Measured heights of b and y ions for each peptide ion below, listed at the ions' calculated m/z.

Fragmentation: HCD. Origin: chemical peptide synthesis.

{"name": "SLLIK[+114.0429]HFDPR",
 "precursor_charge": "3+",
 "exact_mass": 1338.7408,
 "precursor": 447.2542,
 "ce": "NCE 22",
 "mass": [201.123, 272.172, 314.207, 336.167, 427.292, 457.236, 513.778, 534.267, 534.795, 570.320, 626.862, 671.326],
 "h": [3101, 10000, 900, 100, 100, 900, 2200, 200, 2400, 8999, 200, 300],
 "assignment": ["b(2)+", "y(2)+", "b(3)+", "y(5)++", "b(4)+", "y(6)++", "y(7)++", "y(4)+", "b(8)++", "y(8)++", "y(9)++", "y(5)+"]}

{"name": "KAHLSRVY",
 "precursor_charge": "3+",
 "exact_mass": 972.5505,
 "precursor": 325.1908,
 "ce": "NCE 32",
 "mass": [182.081, 281.150, 319.187, 337.198, 387.716, 423.235, 437.251, 524.283, 537.314, 637.367],
 "h": [3000, 1400, 1000, 1100, 2300, 1100, 2600, 10000, 1600, 7700],
 "assignment": ["y(1)+", "y(2)+", "y(5)++", "b(3)+", "y(6)++", "y(7)++", "y(3)+", "y(4)+", "b(5)+", "y(5)+"]}

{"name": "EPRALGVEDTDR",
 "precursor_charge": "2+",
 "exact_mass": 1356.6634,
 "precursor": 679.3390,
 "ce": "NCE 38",
 "mass": [175.119, 290.146, 383.204, 391.194, 506.221, 566.291, 614.818, 624.346, 635.263, 723.415, 734.332, 791.353, 852.457, 904.437, 967.484, 975.474, 1183.559],
 "h": [3501, 200, 100, 2900, 500, 300, 10000, 100, 300, 500, 200, 1300, 200, 700, 1000, 1200, 400],
 "assignment": ["y(1)+", "y(2)+", "b(3)+", "y(3)+", "y(4)+", "y(10)++", "y(11)++", "b(6)+", "y(5)+", "b(7)+", "y(6)+", "y(7)+", "b(8)+", "y(8)+", "b(9)+", "y(9)+", "b(11)+"]}

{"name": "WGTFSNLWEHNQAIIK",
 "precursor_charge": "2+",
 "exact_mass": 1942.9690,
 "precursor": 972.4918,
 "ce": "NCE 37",
 "mass": [147.113, 244.108, 260.197, 345.156, 373.281, 444.318, 492.224, 572.377, 686.420, 823.478, 952.521, 1138.600, 1251.684, 1258.564, 1452.759, 1500.666, 1797.871],
 "h": [10000, 7798, 8701, 7798, 2000, 2800, 800, 1700, 3401, 4199, 2500, 3301, 1100, 1100, 1200, 800, 600],
 "assignment": ["y(1)+", "b(2)+", "y(2)+", "b(3)+", "y(3)+", "y(4)+", "b(4)+", "y(5)+", "y(6)+", "y(7)+", "y(8)+", "y(9)+", "y(10)+", "b(10)+", "y(12)+", "b(12)+", "b(15)+"]}

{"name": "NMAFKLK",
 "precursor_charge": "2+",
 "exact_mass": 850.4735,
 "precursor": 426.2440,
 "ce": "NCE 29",
 "mass": [147.113, 246.091, 260.197, 303.702, 317.128, 369.223, 388.292, 535.360, 606.397, 705.375, 737.438],
 "h": [1600, 2300, 1600, 300, 1100, 900, 1200, 3701, 10000, 200, 1600],
 "assignment": ["y(1)+", "b(2)+", "y(2)+", "y(5)++", "b(3)+", "y(6)++", "y(3)+", "y(4)+", "y(5)+", "b(6)+", "y(6)+"]}

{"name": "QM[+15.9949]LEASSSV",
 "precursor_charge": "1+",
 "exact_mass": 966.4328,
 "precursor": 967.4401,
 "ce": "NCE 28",
 "mass": [205.118, 276.101, 379.182, 389.185, 450.219, 518.228, 579.262, 589.265, 676.297, 692.346, 763.329, 850.361],
 "h": [930, 9067, 698, 5815, 2559, 10000, 1860, 8374, 3953, 3022, 2094, 1860],
 "assignment": ["y(2)+", "b(2)+", "y(4)+", "b(3)+", "y(5)+", "b(4)+", "y(6)+", "b(5)+", "b(6)+", "y(7)+", "b(7)+", "b(8)+"]}

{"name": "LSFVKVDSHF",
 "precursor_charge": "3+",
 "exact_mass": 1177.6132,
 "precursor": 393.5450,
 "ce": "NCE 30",
 "mass": [166.086, 201.123, 303.145, 366.687, 390.177, 416.222, 489.756, 505.204, 533.272, 604.273, 732.367, 831.436],
 "h": [1500, 2100, 3501, 4500, 4900, 3999, 2200, 3201, 7402, 7998, 10000, 4399],
 "assignment": ["y(1)+", "b(2)+", "y(2)+", "y(6)++", "y(3)+", "y(7)++", "y(8)++", "y(4)+", "y(9)++", "y(5)+", "y(6)+", "y(7)+"]}